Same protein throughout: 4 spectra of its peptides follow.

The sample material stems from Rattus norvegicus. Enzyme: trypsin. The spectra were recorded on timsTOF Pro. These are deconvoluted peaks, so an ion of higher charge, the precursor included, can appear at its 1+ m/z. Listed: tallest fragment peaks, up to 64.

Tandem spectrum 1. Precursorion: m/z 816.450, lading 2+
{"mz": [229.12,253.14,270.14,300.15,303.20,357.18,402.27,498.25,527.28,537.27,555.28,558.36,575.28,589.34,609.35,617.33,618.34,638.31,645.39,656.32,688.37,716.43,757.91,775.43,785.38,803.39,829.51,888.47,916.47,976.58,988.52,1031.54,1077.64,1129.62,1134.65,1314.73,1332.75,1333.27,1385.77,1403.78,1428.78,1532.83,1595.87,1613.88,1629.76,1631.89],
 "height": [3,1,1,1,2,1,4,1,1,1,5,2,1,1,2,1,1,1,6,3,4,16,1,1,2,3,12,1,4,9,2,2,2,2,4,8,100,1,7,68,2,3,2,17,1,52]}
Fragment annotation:
  1332.75 y14+
  1403.78 y15+
  1631.89 parent+
  716.43 y8+
  829.51 y9+
  976.58 y10+
  1314.73 y14-H2O+
  1385.77 y15-H2O+
  645.39 y7+
  555.28 b6+
  402.27 y4+
  1134.65 y12+
  916.47 b9+
  656.32 b7+
  229.12 b2+
  803.39 b8+
  1532.83 y16+
  785.38 b8-H2O+
  558.36 y6+
  609.35 y13-H2O++
  303.20 y3+
  1428.78 b15+
  498.25 b5+
  757.91 y16-H2O++
  300.15 b3+
  357.18 PTGT internal
  617.33 PTGTFI internal
  638.31 b7-H2O+
  527.28 a6+
  270.14 APT internal
  537.27 b6-H2O+
Candidate: VEAPTGTFIASGVVVGK (prob. 99%)

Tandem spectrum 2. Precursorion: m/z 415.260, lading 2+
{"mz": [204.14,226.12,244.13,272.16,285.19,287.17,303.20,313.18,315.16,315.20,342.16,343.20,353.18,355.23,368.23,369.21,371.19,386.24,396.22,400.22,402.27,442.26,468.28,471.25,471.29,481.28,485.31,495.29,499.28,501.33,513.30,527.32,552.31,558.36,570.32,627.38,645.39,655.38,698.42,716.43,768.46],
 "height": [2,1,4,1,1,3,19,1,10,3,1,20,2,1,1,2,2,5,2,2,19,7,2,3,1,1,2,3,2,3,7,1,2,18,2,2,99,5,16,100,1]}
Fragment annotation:
  716.43 y8+
  645.39 y7+
  343.20 SGVV internal
  303.20 y3+
  402.27 y4+
  558.36 y6+
  698.42 y8-H2O+
  315.16 ASGV internal
  244.13 SGV internal
  501.33 y5+
  627.38 y7-H2O+
  527.32 b6+
  285.19 y3-H2O+
  272.16 b3+
  226.12 SGV-H2O internal
  355.23 GVVV internal
Candidate: IASGVVVGK (prob. 99%)

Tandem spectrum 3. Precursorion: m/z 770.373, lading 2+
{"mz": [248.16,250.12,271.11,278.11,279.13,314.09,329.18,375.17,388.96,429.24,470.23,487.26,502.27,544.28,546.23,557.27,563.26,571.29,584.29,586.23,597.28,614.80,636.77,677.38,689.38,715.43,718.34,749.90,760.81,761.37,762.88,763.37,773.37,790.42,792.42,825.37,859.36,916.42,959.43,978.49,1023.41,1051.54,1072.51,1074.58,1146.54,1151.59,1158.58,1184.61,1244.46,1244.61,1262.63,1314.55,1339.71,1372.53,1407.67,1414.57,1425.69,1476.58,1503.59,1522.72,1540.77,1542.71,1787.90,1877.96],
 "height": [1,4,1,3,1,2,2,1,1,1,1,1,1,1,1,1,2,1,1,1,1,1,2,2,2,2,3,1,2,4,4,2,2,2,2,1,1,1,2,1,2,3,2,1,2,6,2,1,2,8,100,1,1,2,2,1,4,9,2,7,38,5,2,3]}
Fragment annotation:
  1262.63 y12+
  1244.61 y12-H2O+
  1425.69 y13+
  250.12 a2+
  761.37 parent-H2O++
  278.11 b2+
  1051.54 y10+
  689.38 y6+
  790.42 y7+
  1407.67 y13-H2O+
  375.17 b3+
  546.23 b5+
  248.16 y2+
  586.23 b6-NH3+
Candidate: NYPNGGFTAEQITK (prob. 99%)

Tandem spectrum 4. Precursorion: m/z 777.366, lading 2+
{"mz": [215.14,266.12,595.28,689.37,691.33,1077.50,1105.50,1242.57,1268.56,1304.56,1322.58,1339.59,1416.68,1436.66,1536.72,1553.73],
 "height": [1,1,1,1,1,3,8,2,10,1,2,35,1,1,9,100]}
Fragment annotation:
  1553.73 parent+
  1339.59 b12+
  1268.56 b11+
  1105.50 b10+
  1077.50 a10+
  1322.58 b12-NH3+
  595.28 b5+
  266.12 b2+
  1416.68 y13+
  215.14 y2+
  1436.66 b13+
Candidate: HQITDTTNGHYAPV (prob. 99%)

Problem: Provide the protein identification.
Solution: Glutamyl endopeptidase (sspA, P0C1U8, Staphylococcus aureus).

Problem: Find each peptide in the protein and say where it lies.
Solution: HQITDTTNGHYAPV (77-90), VEAPTGTFIASGVVVGK (95-111), IASGVVVGK (103-111), NYPNGGFTAEQITK (142-155).

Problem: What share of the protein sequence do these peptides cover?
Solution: They account for 45 of the protein's 336 residues (13%).